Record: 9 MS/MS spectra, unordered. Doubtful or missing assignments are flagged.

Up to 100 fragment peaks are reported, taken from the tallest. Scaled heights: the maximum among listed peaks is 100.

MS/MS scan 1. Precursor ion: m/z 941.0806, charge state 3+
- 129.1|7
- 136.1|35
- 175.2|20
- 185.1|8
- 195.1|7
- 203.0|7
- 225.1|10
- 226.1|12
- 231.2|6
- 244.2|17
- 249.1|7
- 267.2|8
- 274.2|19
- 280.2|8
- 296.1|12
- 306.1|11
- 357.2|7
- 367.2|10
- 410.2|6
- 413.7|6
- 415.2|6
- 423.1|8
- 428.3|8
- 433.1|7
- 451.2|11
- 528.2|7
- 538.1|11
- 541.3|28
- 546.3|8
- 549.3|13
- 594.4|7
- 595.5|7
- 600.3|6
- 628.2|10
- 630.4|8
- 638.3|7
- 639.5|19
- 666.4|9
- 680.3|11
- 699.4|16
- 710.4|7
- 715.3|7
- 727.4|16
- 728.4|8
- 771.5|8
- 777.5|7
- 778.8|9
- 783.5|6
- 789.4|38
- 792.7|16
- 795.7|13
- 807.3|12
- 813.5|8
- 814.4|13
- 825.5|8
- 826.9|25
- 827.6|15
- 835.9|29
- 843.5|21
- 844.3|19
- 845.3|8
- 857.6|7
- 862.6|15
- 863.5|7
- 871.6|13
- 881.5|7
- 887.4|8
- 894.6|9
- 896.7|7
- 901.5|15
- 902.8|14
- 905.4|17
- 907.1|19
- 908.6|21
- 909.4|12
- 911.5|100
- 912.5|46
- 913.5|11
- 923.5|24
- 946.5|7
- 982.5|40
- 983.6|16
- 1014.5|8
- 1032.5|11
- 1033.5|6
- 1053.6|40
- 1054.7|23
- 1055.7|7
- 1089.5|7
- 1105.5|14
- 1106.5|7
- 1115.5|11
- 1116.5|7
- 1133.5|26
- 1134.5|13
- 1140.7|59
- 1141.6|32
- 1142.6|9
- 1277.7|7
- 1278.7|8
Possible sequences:
#1 SRDESASETST[Phospho]PSEHSAAPSPQVEVR - 0.55
#2 SRDESASETSTPS[Phospho]EHSAAPSPQVEVR - 0.10
#3 SRDESASETS[Phospho]TPSEHSAAPSPQVEVR - 0.10
#4 SRDESASET[Phospho]STPSEHSAAPSPQVEVR - 0.05
Neutral mass: 2820.220 Da
Annotation, taking the likeliest candidate:
m/z 911.5: y(8)
m/z 1140.7: y(11)
m/z 912.5: y(8) isotope
m/z 1053.6: y(10)
m/z 982.5: y(9)
m/z 789.4: y(23)-98(3+)
m/z 1141.6: y(11) isotope
m/z 835.9: b(16)-98(2+)
m/z 1133.5: b(11)-98
m/z 1054.7: y(10) isotope
m/z 908.6: p-98(3+)
m/z 175.2: y(1)
m/z 639.5: y(12)(2+)
m/z 907.1: b(18)-98(2+)
m/z 274.2: y(2)
m/z 244.2: b(2)
m/z 727.4: y(6)
m/z 983.6: y(9) isotope
m/z 1134.5: b(11)-98 isotope
m/z 814.4: y(7)
m/z 871.6: b(17)-98(2+)
m/z 226.1: b(2)-18
m/z 807.3: b(23)(3+)
m/z 1032.5: b(10)-18
m/z 367.2: b(7)(2+)
m/z 628.2: b(6)-18
m/z 728.4: y(6) isotope
m/z 630.4: y(5)
m/z 1278.7: y(12) isotope
m/z 1277.7: y(12)
m/z 710.4: y(6)-17
m/z 715.3: b(7)-18
m/z 946.5: b(9)-17

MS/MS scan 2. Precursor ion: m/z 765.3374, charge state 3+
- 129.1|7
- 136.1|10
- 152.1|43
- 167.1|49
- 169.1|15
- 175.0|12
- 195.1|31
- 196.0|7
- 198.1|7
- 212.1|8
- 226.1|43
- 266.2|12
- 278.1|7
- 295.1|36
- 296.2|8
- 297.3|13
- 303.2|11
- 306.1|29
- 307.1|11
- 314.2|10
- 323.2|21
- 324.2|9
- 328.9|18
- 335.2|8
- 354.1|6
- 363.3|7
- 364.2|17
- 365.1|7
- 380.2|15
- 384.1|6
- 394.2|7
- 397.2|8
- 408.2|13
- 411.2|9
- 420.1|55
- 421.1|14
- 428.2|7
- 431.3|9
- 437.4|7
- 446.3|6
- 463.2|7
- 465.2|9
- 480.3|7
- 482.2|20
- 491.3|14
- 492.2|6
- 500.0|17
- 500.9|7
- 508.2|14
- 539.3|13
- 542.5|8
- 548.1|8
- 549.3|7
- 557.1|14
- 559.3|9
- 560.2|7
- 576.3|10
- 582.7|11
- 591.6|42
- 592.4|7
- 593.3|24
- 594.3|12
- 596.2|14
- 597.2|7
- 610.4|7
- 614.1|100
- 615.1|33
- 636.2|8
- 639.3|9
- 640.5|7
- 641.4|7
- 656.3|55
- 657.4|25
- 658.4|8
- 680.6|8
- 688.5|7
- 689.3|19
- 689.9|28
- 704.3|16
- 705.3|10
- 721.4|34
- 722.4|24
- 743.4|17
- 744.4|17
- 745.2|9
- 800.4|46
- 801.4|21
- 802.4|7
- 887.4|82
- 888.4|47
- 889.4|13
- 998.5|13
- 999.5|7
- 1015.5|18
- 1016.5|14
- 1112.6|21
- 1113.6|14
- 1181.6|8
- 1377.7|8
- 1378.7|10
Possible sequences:
#1 LS[Phospho]PQGQQPVS[Phospho]PQSGSPQQQR - 0.99
PTMs: phosphorylation on S2 and phosphorylation on S10 | Intensity explained: 37% | Backbone bonds with an ion: 10 of 19 | Neutral mass: 2292.990 Da | Stretches of unproven order: L1-P8, V9-S10, P11-Q12
Annotation:
m/z 887.4: y(8)
m/z 656.3: y(5)
m/z 888.4: y(8) isotope
m/z 800.4: y(7)
m/z 152.1: y(2)(2+)
m/z 721.4: b(7)-98
m/z 689.9: y(12)(2+)
m/z 657.4: y(5) isotope
m/z 593.3: b(6)-98
m/z 1112.6: y(10)
m/z 801.4: y(7) isotope
m/z 1015.5: y(9) or b(9)
m/z 328.9: y(5)(2+)
m/z 743.4: y(6)
m/z 704.3: b(12)(2+)
m/z 1113.6: y(10) isotope
m/z 557.1: y(10)(2+)
m/z 408.2: b(4)-98
m/z 175.0: y(1)
m/z 594.3: b(6)-98 isotope
m/z 303.2: y(2)
m/z 1378.7: y(12)
m/z 431.3: y(3)
m/z 639.3: y(5)-17
m/z 465.2: b(5)-98
m/z 559.3: y(4)
m/z 1377.7: y(13)-98

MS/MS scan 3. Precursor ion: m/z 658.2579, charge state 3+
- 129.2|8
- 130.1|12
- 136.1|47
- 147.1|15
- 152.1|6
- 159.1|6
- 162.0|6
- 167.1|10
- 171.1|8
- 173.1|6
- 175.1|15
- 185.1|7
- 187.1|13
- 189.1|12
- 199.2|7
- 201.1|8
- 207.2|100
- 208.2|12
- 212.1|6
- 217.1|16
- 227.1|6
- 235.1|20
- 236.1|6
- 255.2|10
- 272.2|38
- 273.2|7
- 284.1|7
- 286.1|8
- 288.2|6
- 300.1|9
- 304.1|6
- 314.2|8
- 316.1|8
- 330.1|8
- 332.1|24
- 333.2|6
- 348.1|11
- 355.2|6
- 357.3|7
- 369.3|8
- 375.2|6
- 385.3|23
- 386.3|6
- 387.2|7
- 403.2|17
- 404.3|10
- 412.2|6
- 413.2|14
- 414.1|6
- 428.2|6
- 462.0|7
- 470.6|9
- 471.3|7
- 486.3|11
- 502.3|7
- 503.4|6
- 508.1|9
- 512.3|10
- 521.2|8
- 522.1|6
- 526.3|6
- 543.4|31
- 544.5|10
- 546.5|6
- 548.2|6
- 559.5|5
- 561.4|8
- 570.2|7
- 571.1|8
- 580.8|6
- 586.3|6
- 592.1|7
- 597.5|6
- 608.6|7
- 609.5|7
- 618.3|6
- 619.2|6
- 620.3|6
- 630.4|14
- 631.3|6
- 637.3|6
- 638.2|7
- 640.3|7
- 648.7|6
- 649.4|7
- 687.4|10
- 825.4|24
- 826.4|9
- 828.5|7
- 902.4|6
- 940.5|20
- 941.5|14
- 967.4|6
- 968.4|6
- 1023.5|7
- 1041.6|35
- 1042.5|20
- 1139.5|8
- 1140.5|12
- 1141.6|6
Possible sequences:
#1 SFSEDAVT[Phospho]DSS[Phospho]GSGTLPR - 0.35
#2 SFSEDAVTDS[Phospho]S[Phospho]GSGTLPR - 0.30
#3 SFSEDAVT[Phospho]DS[Phospho]SGSGTLPR - 0.25
Neutral mass: 1971.752 Da
Annotation, taking the likeliest candidate:
m/z 207.2: a(2)
m/z 272.2: y(2)
m/z 543.4: y(5)
m/z 385.3: y(3)
m/z 235.1: b(2)
m/z 217.1: b(2)-18
m/z 175.1: y(1)
m/z 630.4: y(6)
m/z 486.3: y(4)
m/z 255.2: y(2)-17
m/z 544.5: y(5) isotope
m/z 687.4: y(7)
m/z 1139.5: y(11)-98
m/z 471.3: y(9)(2+)
m/z 570.2: y(11)-98(2+)
m/z 304.1: b(3)-18
m/z 548.2: b(5)-18
m/z 637.3: b(6)
m/z 631.3: y(6) isotope
m/z 386.3: y(3) isotope

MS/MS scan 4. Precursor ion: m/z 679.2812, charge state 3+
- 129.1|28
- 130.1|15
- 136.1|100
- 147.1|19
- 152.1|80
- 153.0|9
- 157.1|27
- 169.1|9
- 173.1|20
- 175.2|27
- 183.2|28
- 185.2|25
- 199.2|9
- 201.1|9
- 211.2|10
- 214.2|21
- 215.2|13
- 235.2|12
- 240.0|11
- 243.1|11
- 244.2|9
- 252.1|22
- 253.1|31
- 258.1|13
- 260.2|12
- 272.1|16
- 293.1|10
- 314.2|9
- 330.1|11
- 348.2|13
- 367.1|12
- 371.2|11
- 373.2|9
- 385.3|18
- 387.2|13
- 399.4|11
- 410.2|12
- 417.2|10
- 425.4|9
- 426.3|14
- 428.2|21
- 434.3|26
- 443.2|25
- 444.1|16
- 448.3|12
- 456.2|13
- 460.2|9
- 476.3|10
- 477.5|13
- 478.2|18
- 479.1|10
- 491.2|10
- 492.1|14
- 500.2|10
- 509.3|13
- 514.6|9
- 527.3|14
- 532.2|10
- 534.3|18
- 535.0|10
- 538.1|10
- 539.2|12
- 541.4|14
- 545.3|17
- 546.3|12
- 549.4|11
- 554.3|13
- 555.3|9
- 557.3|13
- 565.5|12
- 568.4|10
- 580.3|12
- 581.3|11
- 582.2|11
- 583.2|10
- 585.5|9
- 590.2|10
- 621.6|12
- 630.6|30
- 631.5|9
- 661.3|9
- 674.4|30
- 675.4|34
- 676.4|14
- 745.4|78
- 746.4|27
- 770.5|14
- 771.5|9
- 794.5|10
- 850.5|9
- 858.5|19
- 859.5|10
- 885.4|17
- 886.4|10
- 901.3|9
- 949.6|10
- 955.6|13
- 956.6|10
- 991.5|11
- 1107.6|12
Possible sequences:
#1 SPSDSSTAS[Phospho]T[Phospho]PIAEQIER - 0.20
#2 SPSDS[Phospho]STAST[Phospho]PIAEQIER - 0.15
#3 SPSDSS[Phospho]TAST[Phospho]PIAEQIER - 0.10
#4 SPSDSST[Phospho]AST[Phospho]PIAEQIER - 0.10
Neutral mass: 2034.822 Da
Annotation, taking the likeliest candidate:
m/z 745.4: y(6)
m/z 674.4: y(5)
m/z 175.2: y(1)
m/z 185.2: b(2)
m/z 858.5: y(7)
m/z 545.3: y(4)
m/z 272.1: b(3)
m/z 541.4: b(10)(2+)
m/z 456.2: b(5)-18
m/z 387.2: b(4)
m/z 955.6: y(8)
m/z 859.5: y(7) isotope
m/z 417.2: y(3)
m/z 956.6: y(8) isotope

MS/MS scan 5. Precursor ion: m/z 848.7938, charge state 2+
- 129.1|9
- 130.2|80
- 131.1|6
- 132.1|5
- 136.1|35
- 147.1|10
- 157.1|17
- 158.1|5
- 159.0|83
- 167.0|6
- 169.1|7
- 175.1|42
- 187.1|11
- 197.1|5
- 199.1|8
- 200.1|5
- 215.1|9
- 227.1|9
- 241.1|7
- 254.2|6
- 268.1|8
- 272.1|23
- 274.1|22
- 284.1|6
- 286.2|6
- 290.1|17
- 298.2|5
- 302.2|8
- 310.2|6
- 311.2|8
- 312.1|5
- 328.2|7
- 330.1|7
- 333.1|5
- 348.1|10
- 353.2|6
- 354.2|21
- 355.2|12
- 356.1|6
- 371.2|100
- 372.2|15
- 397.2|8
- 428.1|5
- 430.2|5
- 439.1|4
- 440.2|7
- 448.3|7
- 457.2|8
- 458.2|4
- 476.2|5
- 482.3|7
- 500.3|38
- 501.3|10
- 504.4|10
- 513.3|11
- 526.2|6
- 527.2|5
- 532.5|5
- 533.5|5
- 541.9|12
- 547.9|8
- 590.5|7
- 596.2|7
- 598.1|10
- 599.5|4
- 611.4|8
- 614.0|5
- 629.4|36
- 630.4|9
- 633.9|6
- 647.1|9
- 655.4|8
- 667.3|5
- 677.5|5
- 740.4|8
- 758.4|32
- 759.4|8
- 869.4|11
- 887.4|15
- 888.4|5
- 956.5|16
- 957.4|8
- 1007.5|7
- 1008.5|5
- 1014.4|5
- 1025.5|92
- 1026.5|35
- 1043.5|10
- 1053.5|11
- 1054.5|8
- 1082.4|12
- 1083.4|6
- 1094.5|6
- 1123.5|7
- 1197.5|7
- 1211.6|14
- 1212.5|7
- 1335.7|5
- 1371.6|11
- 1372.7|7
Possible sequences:
#1 SSDWS[Phospho]S[Phospho]EEEEPVR - 0.80
#2 SS[Phospho]DWSS[Phospho]EEEEPVR - 0.10
Neutral mass: 1695.573 Da
Annotation, taking the likeliest candidate:
m/z 371.2: y(3)
m/z 159.0: W immonium
m/z 175.1: y(1) or b(2)
m/z 500.3: y(4)
m/z 629.4: y(5)
m/z 758.4: y(6)
m/z 272.1: b(3)-18
m/z 274.1: y(2)
m/z 354.2: y(3)-17
m/z 290.1: b(3)
m/z 157.1: b(2)-18
m/z 956.5: y(8)-98
m/z 372.2: y(3) isotope
m/z 887.4: y(7)
m/z 869.4: y(7)-18
m/z 147.1: a(2)
m/z 501.3: y(4) isotope
m/z 630.4: y(5) isotope
m/z 655.4: y(10)-98(2+)
m/z 740.4: y(6)-18
m/z 611.4: y(9)(2+) or y(5)-18
m/z 759.4: y(6) isotope
m/z 957.4: y(8)-98 isotope
m/z 1123.5: y(9)-98
m/z 482.3: y(4)-18
m/z 448.3: a(4)
m/z 353.2: y(3)-18
m/z 476.2: b(4)
m/z 888.4: y(7) isotope

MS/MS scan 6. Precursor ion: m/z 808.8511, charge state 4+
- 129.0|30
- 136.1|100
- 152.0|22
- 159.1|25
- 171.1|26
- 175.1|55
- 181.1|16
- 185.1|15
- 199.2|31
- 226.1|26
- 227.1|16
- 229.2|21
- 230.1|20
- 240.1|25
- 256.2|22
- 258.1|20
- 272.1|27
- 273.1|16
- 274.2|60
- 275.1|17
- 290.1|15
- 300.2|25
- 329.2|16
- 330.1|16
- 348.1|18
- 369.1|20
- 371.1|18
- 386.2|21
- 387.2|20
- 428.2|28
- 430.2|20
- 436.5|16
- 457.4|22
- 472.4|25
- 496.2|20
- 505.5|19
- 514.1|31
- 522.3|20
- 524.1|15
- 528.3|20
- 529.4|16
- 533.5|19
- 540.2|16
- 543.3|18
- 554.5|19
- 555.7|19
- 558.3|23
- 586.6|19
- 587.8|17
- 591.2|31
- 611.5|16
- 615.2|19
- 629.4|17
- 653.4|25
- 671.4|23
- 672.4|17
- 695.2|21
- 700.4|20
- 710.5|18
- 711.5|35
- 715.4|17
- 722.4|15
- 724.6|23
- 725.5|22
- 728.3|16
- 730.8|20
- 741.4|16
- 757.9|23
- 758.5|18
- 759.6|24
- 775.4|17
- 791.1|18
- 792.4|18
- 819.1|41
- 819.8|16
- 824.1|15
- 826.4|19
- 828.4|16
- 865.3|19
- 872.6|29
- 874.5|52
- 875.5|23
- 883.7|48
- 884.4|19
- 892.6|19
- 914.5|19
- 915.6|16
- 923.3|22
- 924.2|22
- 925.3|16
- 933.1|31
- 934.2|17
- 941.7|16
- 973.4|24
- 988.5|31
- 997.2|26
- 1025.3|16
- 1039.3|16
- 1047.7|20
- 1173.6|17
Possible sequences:
#1 KAEGATLSNAT[Phospho]GAVESTS[Phospho]QAGDRGSVSSYDR - 0.15
#2 KAEGATLSNAT[Phospho]GAVES[Phospho]TSQAGDRGSVSSYDR - 0.15
#3 KAEGATLSNAT[Phospho]GAVEST[Phospho]SQAGDRGSVSSYDR - 0.10
#4 KAEGATLSNAT[Phospho]GAVESTSQAGDRGSVS[Phospho]SYDR - 0.10
Neutral mass: 3231.375 Da
Annotation, taking the likeliest candidate:
m/z 136.1: Y immonium
m/z 175.1: y(1)
m/z 514.1: b(11)-98(2+) or y(9)(2+)
m/z 591.2: b(12)(2+)
m/z 872.6: b(9)
m/z 472.4: b(10)(2+)
m/z 671.4: b(7)
m/z 558.3: b(6)
m/z 457.4: b(5)
m/z 229.2: b(5)(2+)
m/z 386.2: b(4)
m/z 758.5: b(8)
m/z 540.2: y(4)
m/z 329.2: b(3)
m/z 290.1: y(2)

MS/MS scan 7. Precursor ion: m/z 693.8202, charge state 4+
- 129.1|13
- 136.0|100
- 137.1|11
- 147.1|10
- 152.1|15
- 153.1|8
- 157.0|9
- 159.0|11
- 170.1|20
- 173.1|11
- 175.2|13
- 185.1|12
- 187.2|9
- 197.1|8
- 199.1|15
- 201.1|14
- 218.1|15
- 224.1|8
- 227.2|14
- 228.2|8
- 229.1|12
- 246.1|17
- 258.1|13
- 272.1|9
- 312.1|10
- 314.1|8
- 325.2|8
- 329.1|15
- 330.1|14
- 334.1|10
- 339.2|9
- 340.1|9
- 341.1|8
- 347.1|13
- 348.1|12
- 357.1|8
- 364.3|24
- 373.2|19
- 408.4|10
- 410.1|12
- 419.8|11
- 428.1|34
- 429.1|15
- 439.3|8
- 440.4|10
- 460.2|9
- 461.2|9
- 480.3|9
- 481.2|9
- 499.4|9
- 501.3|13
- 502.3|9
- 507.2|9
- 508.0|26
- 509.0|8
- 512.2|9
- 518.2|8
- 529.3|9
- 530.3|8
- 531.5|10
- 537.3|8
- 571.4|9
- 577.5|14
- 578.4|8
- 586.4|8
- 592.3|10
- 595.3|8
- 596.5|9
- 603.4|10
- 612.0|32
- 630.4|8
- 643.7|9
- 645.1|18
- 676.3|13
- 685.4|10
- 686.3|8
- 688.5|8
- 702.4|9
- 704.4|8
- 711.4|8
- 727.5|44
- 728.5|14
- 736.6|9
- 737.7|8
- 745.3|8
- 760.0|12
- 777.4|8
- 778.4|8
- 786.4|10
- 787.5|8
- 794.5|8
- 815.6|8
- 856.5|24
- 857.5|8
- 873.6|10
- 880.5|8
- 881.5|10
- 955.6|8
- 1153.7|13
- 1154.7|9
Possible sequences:
#1 NMTVEQLLTGS[Phospho]PTS[Phospho]PTVEPEKPTR - 0.80
#2 NMTVEQLLT[Phospho]GSPTS[Phospho]PTVEPEKPTR - 0.10
Neutral mass: 2771.252 Da
Annotation, taking the likeliest candidate:
m/z 727.5: y(6)
m/z 612.0: y(11)-98(2+)
m/z 856.5: y(7)
m/z 373.2: y(3)
m/z 246.1: b(2)
m/z 218.1: a(2)
m/z 329.1: b(3)-18
m/z 728.5: y(6) isotope
m/z 577.5: y(10)(2+)
m/z 676.3: b(12)(2+)
m/z 175.2: y(1)
m/z 347.1: b(3)
m/z 258.1: y(2)-18
m/z 1153.7: y(10)
m/z 501.3: y(4)
m/z 229.1: b(2)-17
m/z 760.0: y(13)(2+)
m/z 873.6: y(16)-98(2+)
m/z 1154.7: y(10) isotope
m/z 955.6: y(8)
m/z 857.5: y(7) isotope
m/z 794.5: y(14)-98(2+)
m/z 630.4: y(5)

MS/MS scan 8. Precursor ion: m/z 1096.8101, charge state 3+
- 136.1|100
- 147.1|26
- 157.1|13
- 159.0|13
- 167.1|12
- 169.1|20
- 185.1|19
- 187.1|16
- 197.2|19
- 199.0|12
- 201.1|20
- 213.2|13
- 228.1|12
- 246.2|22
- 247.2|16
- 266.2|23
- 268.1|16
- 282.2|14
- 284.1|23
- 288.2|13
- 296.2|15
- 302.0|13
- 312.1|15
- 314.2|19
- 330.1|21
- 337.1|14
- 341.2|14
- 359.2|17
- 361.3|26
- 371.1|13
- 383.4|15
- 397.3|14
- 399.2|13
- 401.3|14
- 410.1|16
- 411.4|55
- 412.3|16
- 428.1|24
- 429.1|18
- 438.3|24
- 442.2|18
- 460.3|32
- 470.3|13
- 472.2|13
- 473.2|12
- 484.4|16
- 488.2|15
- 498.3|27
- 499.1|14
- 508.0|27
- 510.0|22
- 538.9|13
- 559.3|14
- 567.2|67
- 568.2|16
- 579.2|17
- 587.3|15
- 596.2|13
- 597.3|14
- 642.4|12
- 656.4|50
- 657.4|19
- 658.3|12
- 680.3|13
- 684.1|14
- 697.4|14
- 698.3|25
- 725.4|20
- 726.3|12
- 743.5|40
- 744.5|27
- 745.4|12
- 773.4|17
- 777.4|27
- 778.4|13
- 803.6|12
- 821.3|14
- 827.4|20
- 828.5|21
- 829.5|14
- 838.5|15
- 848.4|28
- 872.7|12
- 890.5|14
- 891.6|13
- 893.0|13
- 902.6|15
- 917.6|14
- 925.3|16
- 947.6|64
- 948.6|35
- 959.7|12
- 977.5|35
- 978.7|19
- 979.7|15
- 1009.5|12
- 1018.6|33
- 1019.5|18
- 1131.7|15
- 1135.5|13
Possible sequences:
#1 SAPPAGDEPLAETES[Phospho]ES[Phospho]EAELAGFSPVVDVK - 0.50
#2 SAPPAGDEPLAET[Phospho]ESES[Phospho]EAELAGFSPVVDVK - 0.25
#3 SAPPAGDEPLAET[Phospho]ES[Phospho]ESEAELAGFSPVVDVK - 0.20
Neutral mass: 3287.408 Da
Annotation, taking the likeliest candidate:
m/z 947.6: y(9)
m/z 656.4: y(6)
m/z 743.5: y(7)
m/z 948.6: y(9) isotope
m/z 1018.6: y(10)
m/z 460.3: y(4)
m/z 361.3: y(3)
m/z 147.1: y(1)
m/z 246.2: y(2)
m/z 725.4: b(8) or y(7)-18
m/z 657.4: y(6) isotope
m/z 1019.5: y(10) isotope
m/z 1131.7: y(11)
m/z 890.5: y(8)
m/z 596.2: b(7)
m/z 1135.5: b(12)

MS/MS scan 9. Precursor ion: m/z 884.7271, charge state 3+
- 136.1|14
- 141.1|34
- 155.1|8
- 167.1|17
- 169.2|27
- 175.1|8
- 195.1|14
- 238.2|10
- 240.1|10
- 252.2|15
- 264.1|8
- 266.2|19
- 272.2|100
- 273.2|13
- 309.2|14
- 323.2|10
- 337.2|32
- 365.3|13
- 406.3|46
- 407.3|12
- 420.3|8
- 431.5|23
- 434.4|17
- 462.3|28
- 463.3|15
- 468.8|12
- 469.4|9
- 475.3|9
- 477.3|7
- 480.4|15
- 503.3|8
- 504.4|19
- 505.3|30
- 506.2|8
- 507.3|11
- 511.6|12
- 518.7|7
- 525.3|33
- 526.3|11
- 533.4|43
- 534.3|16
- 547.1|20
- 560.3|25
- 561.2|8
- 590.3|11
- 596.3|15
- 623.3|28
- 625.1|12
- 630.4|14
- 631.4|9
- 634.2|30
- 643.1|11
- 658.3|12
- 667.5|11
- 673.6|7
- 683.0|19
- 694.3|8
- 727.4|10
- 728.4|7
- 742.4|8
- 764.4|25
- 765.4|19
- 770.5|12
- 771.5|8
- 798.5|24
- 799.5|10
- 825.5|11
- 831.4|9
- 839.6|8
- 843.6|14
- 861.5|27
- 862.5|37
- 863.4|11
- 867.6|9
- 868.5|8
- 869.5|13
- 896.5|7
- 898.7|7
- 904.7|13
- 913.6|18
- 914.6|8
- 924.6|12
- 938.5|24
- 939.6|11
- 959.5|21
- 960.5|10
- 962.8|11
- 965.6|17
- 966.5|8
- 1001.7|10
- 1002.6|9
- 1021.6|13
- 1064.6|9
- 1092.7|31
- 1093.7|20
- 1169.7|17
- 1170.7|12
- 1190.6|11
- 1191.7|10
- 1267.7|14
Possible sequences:
#1 APPGPLPPAAS[Phospho]PGPPAAS[Phospho]PPAAPSS[Phospho]PR - 0.90
#2 APPGPLPPAAS[Phospho]PGPPAAS[Phospho]PPAAPS[Phospho]SPR - 0.10
PTMs: phosphorylation on S11, phosphorylation on S18 and phosphorylation on S25 | Intensity explained: 46% | Backbone bonds with an ion: 16 of 26 | Neutral mass: 2651.159 Da | Stretches of unproven order: A1-P2, S11-G13, P14-S18, P20-A21, P23-S25
Annotation, taking the likeliest candidate:
m/z 272.2: y(2)
m/z 533.4: b(6)
m/z 862.5: y(8)
m/z 141.1: a(2)
m/z 525.3: y(5)-98
m/z 1092.7: b(13)-98
m/z 505.3: a(6)
m/z 623.3: y(5)
m/z 861.5: y(9)-98
m/z 169.2: b(2)
m/z 938.5: b(11)-98
m/z 798.5: b(9)
m/z 959.5: y(9)
m/z 1093.7: b(13)-98 isotope
m/z 547.1: b(13)-98(2+)
m/z 266.2: b(3)
m/z 534.3: b(6) isotope
m/z 480.4: y(9)(2+)
m/z 630.4: b(7)
m/z 843.6: y(17)-98(2+)
m/z 869.5: b(10)
m/z 770.5: a(9)
m/z 1190.6: b(13)
m/z 939.6: b(11)-98 isotope
m/z 667.5: y(7)-98
m/z 863.4: y(8) isotope
m/z 799.5: b(9) isotope
m/z 960.5: y(9) isotope
m/z 727.4: b(8)
m/z 1191.7: b(13) isotope
m/z 323.2: b(4)
m/z 238.2: a(3)
m/z 420.3: b(5)
m/z 694.3: y(6)
m/z 175.1: y(1)

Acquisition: Taxonomy: Mus musculus. Run on Orbitrap Fusion Lumos. MS2 resolution: low (0.5 m/z tolerance).